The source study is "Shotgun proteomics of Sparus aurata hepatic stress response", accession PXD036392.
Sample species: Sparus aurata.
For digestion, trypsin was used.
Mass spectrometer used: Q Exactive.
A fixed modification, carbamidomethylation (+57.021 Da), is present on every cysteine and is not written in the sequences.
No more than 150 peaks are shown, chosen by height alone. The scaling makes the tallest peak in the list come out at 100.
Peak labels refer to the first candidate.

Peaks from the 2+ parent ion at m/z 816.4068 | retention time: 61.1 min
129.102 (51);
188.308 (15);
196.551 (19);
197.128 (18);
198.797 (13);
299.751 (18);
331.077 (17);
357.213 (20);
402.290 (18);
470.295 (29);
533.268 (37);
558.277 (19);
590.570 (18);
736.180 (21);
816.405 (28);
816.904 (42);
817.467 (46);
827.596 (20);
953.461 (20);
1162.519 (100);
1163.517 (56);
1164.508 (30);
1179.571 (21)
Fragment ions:
y5+ 533.268
y11+ 1162.519
b3+ 357.213
b4+ 470.295
precursor++ 816.405
precursor++ isotope 816.904
y11+ isotope 1163.517
Candidate: KLDLPSCAVDAASER, 0.60; else none of these, 0.40
Precursor neutral mass: 1630.799 Da